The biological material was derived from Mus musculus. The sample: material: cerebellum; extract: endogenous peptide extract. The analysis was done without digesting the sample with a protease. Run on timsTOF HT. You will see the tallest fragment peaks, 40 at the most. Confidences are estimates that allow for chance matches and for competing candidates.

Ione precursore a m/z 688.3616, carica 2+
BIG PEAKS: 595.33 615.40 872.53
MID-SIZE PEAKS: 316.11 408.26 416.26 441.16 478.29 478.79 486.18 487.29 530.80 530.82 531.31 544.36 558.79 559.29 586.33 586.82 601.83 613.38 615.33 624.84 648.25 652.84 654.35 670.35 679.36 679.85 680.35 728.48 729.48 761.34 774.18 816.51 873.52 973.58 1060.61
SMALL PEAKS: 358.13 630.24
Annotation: 316.11 -> b3, 408.26 -> y7 2+, 416.26 -> y3, 478.29 -> y9-H2O 2+, 478.79 -> y9-NH3 2+, 486.18 -> b5-H2O, 487.29 -> y9 2+, 530.80 -> y10 2+, 544.36 -> y4, 558.79 -> b11 2+, 559.29 -> b11 2+ iso1, 586.33 -> y11-H2O 2+, 586.82 -> y11-NH3 2+, 595.33 -> y11 2+, 615.33 -> b12 2+, 615.40 -> y5, 630.24 -> b7-H2O, 648.25 -> b7, 652.84 -> y12 2+, 679.36 -> precursor-H2O 2+, 679.85 -> precursor-NH3 2+, 680.35 -> precursor-NH3 2+ iso1, 728.48 -> y6, 761.34 -> b8, 872.53 -> y8, 973.58 -> y9, 1060.61 -> y10
First choice: ADESTGSIAKRLQ, very high, 99%
Modifications: none
Molecular formula: C56H98N18O22
Monoisotopic mass: 1374.7103 Da
Explained intensity: 77%
Bond coverage: 12 of 12
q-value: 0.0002
Neutral mass: 1374.709 Da
Order not shown by the fragments: none